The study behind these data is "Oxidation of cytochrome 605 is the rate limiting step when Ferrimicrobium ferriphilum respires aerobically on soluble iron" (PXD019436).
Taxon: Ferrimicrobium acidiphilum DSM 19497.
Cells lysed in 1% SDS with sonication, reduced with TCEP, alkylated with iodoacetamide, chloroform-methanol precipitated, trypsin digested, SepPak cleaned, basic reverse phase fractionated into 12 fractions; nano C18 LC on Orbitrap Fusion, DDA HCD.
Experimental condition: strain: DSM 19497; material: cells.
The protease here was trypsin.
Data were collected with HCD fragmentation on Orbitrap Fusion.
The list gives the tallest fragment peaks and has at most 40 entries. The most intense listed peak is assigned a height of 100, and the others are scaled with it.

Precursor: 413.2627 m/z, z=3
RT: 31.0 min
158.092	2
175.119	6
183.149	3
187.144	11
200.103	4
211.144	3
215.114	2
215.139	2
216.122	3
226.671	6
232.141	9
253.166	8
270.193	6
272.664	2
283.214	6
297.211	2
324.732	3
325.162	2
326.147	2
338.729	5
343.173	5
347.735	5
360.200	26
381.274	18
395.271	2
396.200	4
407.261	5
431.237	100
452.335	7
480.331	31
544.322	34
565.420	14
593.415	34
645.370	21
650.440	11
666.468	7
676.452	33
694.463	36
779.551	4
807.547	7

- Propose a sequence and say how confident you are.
  1) LRPLLTIAQGR, 0.99

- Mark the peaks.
  y1-17 (158.092), y1 (175.119), internal-PL-28 (183.149), internal-LT-28 (187.144), internal-AQ (200.103), internal-PL (211.144), y2-17 (215.114), internal-LT (215.139), y4^2+ (216.122), y2 (232.141), b2-17 (253.166), b2 (270.193), y5^2+ (272.664), b5^2+ (297.211), b6-18^2+ (338.729), y3-17 (343.173), b6^2+ (347.735), y3 (360.200), b7-18^2+ (395.271), prec-18^3+ (407.261), y4 (431.237), a4 (452.335), b4 (480.331), y5 (544.322), a5 (565.420), b5 (593.415), y6 (645.370), a6 (666.468), b6-18 (676.452), b6 (694.463), a7 (779.551), b7 (807.547)